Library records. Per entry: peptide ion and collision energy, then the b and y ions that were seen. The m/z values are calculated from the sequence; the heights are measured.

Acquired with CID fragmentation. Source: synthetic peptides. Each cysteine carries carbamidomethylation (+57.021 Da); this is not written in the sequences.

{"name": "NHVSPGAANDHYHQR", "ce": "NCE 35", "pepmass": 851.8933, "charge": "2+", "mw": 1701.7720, "masses": [1265.577, 740.359, 1352.609, 963.428, 438.210, 676.808, 794.872, 351.178, 726.342, 1451.677, 252.109, 440.236, 633.292, 969.429, 1040.466, 1400.609, 1263.550, 603.300, 734.358, 1100.487, 367.683, 550.747, 663.321, 1168.524, 592.284, 1528.668, 303.178, 1111.503], "heights": [999, 789, 779, 310, 190, 170, 170, 160, 150, 140, 130, 130, 110, 90, 90, 90, 70, 60, 60, 60, 30, 30, 30, 30, 20, 20, 10, 10], "label": ["y11+", "y5+", "y12+", "b10+", "b4+", "y12++", "y14++", "b3+", "y13++", "y13+", "b2+", "y3+", "y11++", "y7+", "y8+", "b13+", "b12+", "y4+", "b8+", "b11+", "b8++", "b11++", "b7+", "y10+", "b6+", "b14+", "y2+", "y9+"]}

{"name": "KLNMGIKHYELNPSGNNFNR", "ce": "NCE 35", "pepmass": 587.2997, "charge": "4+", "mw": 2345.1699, "masses": [721.338, 543.300, 453.215, 637.656, 481.259, 664.316, 436.230, 712.831, 550.273, 513.610, 813.427, 599.642, 561.628, 841.938, 544.291, 686.679, 905.422, 566.778, 631.300, 510.236, 607.821, 657.375, 740.032, 785.470, 289.162, 361.172, 724.693, 808.370, 898.959, 443.245, 563.941, 702.338, 332.662, 461.768, 487.270, 781.361, 175.119, 275.640, 405.550, 601.636, 769.911], "heights": [999, 629, 330, 210, 190, 190, 170, 170, 140, 130, 130, 120, 110, 100, 80, 70, 70, 60, 60, 50, 50, 50, 50, 50, 40, 40, 40, 40, 40, 30, 30, 30, 20, 20, 20, 20, 10, 10, 10, 10, 10], "label": ["y6+", "b9++", "y8++", "b17+++", "b12+++", "y5+", "y3+", "y12++", "y4+", "b13+++", "b14++", "b16+++", "b15+++", "b15++", "b5+", "b18+++", "y8+", "y10++", "y11++", "y9++", "b10++", "b6+", "y19+++", "b7+", "y2+", "y6++", "b19+++", "y7+", "b16++", "b11+++", "y14+++", "y18+++", "y5++", "b8++", "b4+", "y13++", "y1+", "y4++", "b10+++", "y15+++", "b13++"]}

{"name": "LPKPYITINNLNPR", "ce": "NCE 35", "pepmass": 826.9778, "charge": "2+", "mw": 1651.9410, "masses": [721.909, 1314.716, 941.516, 712.439, 770.436, 339.239, 1054.600, 657.862, 727.385, 840.469, 1217.664, 1381.784, 1442.811, 926.571, 1267.741, 272.172, 386.215, 599.355, 613.342, 813.487, 1040.614, 1154.657], "heights": [999, 789, 210, 170, 110, 80, 80, 70, 70, 60, 60, 50, 50, 40, 30, 20, 20, 20, 20, 20, 10, 10], "label": ["y12++", "y11+", "y8+", "b6+", "y13++", "b3+", "y9+", "y11++", "y6+", "y7+", "y10+", "b12+", "y12+", "b8+", "b11+", "y2+", "y3+", "b5+", "y5+", "b7+", "b9+", "b10+"]}

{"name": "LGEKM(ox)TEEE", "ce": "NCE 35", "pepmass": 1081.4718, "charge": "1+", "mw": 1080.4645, "masses": [934.419, 805.376, 782.324, 575.286, 676.333, 911.366, 428.250, 654.229, 968.388, 507.193], "heights": [999, 599, 180, 130, 120, 90, 60, 60, 50, 30], "label": ["b8+", "b7+", "y6+", "b5+", "b6+", "y7+", "b4+", "y5+", "y8+", "y4+"]}

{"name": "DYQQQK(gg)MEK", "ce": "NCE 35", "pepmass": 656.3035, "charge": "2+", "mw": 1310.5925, "masses": [598.790, 905.411, 407.196, 777.392, 649.334, 517.258, 1165.494, 535.215, 1036.452, 279.098, 276.155, 389.200, 1033.510, 663.273, 583.251], "heights": [999, 470, 420, 260, 240, 200, 180, 140, 110, 100, 80, 60, 60, 40, 20], "label": ["y8++", "b6+", "y3+", "y5+", "y4+", "y7++", "b8+", "b4+", "b7+", "b2+", "y2+", "y5++", "y7+", "b5+", "b8++"]}

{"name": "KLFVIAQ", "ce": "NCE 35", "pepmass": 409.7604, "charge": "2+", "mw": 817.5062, "masses": [601.407, 672.444, 218.114, 488.323, 331.198, 147.076, 389.255, 430.266, 577.334, 242.186, 336.726, 690.419], "heights": [999, 629, 609, 460, 360, 310, 170, 160, 160, 90, 70, 40], "label": ["b5+", "b6+", "y2+", "b4+", "y3+", "y1+", "b3+", "y4+", "y5+", "b2+", "b6++", "y6+"]}

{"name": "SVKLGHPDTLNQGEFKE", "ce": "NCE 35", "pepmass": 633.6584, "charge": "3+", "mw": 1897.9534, "masses": [622.367, 856.934, 738.876, 812.410, 792.886, 876.457, 851.389, 417.727, 609.288, 423.224, 736.344, 276.155, 639.304, 645.844, 719.420, 1065.521, 581.814, 590.778, 906.468, 524.793, 834.447, 707.833, 737.346, 1277.601, 674.354, 964.473, 428.287, 552.266, 276.637, 468.251, 533.264, 1048.579, 1162.621, 1180.548, 311.687, 360.214, 369.177, 426.198, 485.308, 1290.680, 187.108, 243.158, 315.203, 482.740], "heights": [999, 869, 480, 480, 360, 280, 190, 180, 180, 160, 140, 130, 130, 130, 110, 110, 90, 90, 90, 80, 80, 70, 70, 70, 60, 50, 40, 40, 30, 30, 30, 30, 30, 30, 20, 20, 20, 20, 20, 20, 10, 10, 10, 10], "label": ["b6+", "y15++", "b14++", "b15++", "y14++", "b16++", "y7+", "b8++", "y5+", "y3+", "y13++", "y2+", "y11++", "b12++", "b7+", "y9+", "b11++", "y10++", "y16++", "b10++", "b8+", "y12++", "y6+", "y11+", "b13++", "y8+", "b4+", "y4+", "y4++", "b9++", "y9++", "b10+", "b11+", "y10+", "b6++", "b7++", "y6++", "y7++", "b5+", "b12+", "b2+", "b5++", "b3+", "y8++"]}

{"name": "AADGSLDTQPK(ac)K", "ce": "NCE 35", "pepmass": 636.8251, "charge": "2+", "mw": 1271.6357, "masses": [414.271, 859.379, 758.404, 871.488, 1126.537, 565.788, 515.246, 542.330, 643.377, 317.218, 1015.542, 958.520, 731.321, 402.162, 630.273, 508.275, 601.307, 1130.569, 258.108, 563.772, 956.432, 315.130, 479.764], "heights": [999, 490, 480, 280, 260, 200, 150, 130, 110, 100, 100, 90, 80, 70, 60, 50, 50, 50, 40, 30, 30, 20, 20], "label": ["y3+", "b9+", "y6+", "y7+", "b11+", "y10++", "b6+", "y4+", "y5+", "y2+", "y9+", "y8+", "b8+", "b5+", "b7+", "y9++", "y11++", "y10+", "b3+", "b11++", "b10+", "b4+", "y8++"]}